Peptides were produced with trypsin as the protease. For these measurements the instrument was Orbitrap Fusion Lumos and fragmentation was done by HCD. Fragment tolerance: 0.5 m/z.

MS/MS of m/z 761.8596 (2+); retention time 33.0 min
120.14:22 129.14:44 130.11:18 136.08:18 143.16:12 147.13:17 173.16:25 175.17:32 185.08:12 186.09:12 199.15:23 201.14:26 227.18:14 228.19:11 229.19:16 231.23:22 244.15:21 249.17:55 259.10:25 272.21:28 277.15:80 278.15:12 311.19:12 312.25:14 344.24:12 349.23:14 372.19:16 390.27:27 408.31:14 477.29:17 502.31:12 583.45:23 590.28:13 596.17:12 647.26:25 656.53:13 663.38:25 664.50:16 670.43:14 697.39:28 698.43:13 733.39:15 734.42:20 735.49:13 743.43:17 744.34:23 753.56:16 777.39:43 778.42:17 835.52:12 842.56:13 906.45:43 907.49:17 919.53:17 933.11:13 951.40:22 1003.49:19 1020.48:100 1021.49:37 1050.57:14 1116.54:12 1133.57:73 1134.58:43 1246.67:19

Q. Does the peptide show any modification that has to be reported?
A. No reportable modification.

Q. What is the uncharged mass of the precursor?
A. 1521.705 Da [(m/z − 1.00728) × 2].

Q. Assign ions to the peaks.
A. 120.14 imm(F), 175.17 y1, 244.15 y2-H2O, 249.17 a2, 259.10 b2-H2O, 277.15 b2, 349.23 y3, 372.19 b3-H2O, 390.27 b3, 477.29 y4, 663.38 y6, 697.39 y12^2+, 777.39 y7, 778.42 y7 isotope, 906.45 y8, 907.49 y8 isotope, 1003.49 y9-NH3, 1020.48 y9, 1021.49 y9 isotope, 1116.54 y10-NH3, 1133.57 y10, 1134.58 y10 isotope, 1246.67 y11

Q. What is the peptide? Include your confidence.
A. {"EFILNENGEQSSR": "confident, 99%"}

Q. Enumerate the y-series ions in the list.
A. y1, y3, y4, y6, y7, y8, y9, y10, y11 and y12.